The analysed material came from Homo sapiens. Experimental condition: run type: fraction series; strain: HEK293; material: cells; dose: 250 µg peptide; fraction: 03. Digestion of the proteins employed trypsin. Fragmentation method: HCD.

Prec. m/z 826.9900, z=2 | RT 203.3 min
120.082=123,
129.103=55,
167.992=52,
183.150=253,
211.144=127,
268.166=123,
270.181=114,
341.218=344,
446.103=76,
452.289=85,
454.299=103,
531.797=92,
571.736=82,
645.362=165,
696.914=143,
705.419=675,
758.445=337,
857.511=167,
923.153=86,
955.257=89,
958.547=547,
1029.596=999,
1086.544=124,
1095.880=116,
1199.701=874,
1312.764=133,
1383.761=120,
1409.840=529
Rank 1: GSVPLGLATVLQ(+0.98)DLLR
Conf.: probable
Alternative assignments: none
Modifications: deamidation on Q12; Molecular formula: C74H129N19O23; Theoretical neutral mass: 1651.9509 Da; Share of listed intensity explained: 77%; Cleavages seen: 8 of 15; Source protein: Charged multivesicular body protein 7 (CHMP7, Q8WUX9); Residues: 85-100; Species: Homo sapiens; Order not fixed by the main ion series: G1-V3, G6-L7, Q12-R16
Explained peaks:
1029.596,y9
1199.701,y11
705.419,y13++
958.547,y8
1409.840,y13
758.445,y6
183.150,int(PL-CO)
857.511,y7
645.362,y5
696.914,y13-NH3++
1312.764,y12
211.144,int(PL)
268.166,int(PLG)
452.289,int(PLGLA)